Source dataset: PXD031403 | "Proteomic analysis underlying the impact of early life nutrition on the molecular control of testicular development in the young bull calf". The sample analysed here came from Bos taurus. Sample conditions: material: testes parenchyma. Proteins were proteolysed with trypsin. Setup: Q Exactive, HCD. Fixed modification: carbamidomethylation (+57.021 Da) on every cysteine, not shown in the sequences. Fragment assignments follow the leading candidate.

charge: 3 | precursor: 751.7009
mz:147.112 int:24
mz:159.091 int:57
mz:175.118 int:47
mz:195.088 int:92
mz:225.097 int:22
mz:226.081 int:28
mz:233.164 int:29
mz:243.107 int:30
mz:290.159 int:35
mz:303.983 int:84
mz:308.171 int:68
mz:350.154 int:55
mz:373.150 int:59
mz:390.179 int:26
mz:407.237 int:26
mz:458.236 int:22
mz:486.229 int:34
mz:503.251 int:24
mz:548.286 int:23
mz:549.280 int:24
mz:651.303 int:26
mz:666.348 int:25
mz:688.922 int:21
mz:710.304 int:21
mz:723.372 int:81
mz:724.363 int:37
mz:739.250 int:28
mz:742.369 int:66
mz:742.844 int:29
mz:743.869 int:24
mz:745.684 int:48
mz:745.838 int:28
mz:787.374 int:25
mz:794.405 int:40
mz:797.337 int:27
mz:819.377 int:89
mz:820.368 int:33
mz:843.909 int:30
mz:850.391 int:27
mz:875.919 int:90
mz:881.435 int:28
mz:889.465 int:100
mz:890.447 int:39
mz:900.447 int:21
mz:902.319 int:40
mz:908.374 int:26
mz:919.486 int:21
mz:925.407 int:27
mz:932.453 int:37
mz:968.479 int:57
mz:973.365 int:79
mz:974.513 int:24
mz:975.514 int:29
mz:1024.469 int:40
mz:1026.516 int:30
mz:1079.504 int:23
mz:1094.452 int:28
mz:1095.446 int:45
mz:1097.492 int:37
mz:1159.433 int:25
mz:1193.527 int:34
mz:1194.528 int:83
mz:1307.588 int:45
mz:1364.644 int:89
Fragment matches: 147.112 = y1; 889.465 = y8; 1026.516 = y9; 745.838 = y13++; 819.377 = y14++; 875.919 = y15++; 932.453 = y16++; 243.107 = b2; 390.179 = b3; 1364.644 = b11; 787.374 = y14-CH4SO++; 225.097 = b2-H2O; 226.081 = b2-NH3; 373.150 = b3-NH3; 486.229 = b4-NH3; 745.684 = precursor-H2O+++
Likeliest peptide: QNFLLFDM[Oxidation]TTHPVTNTTEK
Certainty: 90%
Calculated monoisotopic mass: 2252.0783 Da; Backbone bonds with an ion: 8 of 18; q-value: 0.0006; Source protein: Golgi phosphoprotein 3-like (GOLPH3L, A6H7F6); Neutral mass: 2252.081 Da; Residues the ladder does not order: Q1-N2, D7-T10, P12-E18